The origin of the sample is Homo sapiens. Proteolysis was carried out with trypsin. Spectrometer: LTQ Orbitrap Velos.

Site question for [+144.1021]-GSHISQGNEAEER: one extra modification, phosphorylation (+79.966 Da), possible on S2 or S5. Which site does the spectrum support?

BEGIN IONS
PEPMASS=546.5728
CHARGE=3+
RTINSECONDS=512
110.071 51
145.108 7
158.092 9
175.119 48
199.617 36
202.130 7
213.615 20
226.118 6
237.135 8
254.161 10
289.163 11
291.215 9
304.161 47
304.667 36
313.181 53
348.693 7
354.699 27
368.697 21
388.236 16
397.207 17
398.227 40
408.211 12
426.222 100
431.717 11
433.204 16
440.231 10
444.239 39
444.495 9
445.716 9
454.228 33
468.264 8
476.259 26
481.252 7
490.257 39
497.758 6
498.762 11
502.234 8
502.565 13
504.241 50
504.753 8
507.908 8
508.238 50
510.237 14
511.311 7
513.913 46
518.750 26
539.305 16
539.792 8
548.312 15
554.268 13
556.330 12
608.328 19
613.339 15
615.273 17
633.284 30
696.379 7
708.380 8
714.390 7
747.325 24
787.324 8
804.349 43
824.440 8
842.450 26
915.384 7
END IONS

Agreement with b3++ at 213.615, b3 at 426.222 and b4 at 539.305 is found for S5 but not for S2. The modification is placed on S5, which gives [+144.1021]-GSHIS[+79.9663]QGNEAEER.

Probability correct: 0.99
Marked peaks: 110.07 (H immonium), 145.11 (cleaved tag), 158.09 (y1-NH3), 175.12 (y1), 202.13 (b1), 213.62 (b3++), 289.16 (b2), 304.16 (y2), 304.67 (b5-H3PO4++), 368.70 (b6-H3PO4++), 397.21 (b7-H3PO4++), 398.23 (a3), 408.21 (b3-H2O), 426.22 (b3), 433.20 (y3), 454.23 (b8-H3PO4++), 504.24 (y4), 511.31 (a4), 513.91 (precursor-H3PO4+++), 518.75 (b9-H3PO4++), 539.31 (b4), 554.27 (b10-H3PO4++), 608.33 (b5-H3PO4), 615.27 (y5-H2O), 633.28 (y5), 747.33 (y6), 787.32 (y7-NH3), 804.35 (y7), 915.38 (y8-NH3)